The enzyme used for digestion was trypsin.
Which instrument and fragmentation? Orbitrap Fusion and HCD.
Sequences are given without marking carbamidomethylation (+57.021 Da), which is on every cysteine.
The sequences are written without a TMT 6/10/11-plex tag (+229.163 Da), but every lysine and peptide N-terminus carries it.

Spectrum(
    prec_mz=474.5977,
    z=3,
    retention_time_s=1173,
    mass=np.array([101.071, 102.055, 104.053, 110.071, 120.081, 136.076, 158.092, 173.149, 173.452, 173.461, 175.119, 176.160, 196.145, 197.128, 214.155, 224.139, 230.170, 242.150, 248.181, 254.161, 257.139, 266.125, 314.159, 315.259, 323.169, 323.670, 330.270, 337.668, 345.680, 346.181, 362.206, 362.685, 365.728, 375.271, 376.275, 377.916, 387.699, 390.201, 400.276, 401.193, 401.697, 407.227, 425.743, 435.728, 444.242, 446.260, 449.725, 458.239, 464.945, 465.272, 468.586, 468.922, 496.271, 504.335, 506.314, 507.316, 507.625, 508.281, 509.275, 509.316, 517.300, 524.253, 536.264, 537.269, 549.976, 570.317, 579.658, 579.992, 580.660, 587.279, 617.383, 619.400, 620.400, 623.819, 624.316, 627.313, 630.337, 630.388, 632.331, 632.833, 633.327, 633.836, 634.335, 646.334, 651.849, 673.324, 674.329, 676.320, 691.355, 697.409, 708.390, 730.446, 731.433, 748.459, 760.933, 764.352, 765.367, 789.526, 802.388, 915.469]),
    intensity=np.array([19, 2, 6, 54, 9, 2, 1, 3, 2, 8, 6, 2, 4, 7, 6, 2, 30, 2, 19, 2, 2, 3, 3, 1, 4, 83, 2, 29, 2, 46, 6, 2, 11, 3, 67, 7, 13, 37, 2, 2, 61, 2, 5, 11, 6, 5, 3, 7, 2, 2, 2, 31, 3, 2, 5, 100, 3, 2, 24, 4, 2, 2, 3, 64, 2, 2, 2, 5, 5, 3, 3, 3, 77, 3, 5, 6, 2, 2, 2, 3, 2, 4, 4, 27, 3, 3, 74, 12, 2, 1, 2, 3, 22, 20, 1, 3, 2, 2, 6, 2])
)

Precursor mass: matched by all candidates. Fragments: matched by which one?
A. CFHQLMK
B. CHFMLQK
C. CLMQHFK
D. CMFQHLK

Option A.

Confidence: very high
Marked peaks: 101.071 immonium Q, 104.053 immonium M, 110.071 immonium H, 120.081 immonium F, 214.155 QL-CO internal, 230.170 cleaved tag, 242.150 QL internal, 254.161 y2 2+, 266.125 HQ internal, 337.668 b3 2+, 362.206 a1, 376.275 y1, 390.201 b1, 401.697 b4 2+, 449.725 b5-NH3 2+, 458.239 b5 2+, 468.922 precursor-NH3 3+, 507.316 y2, 508.281 y6-NH3 2+, 509.275 a2, 537.269 b2, 620.400 y3, 646.334 a3, 674.329 b3, 730.446 y4-H2O, 731.433 y4-NH3, 748.459 y4, 802.388 b4, 915.469 b5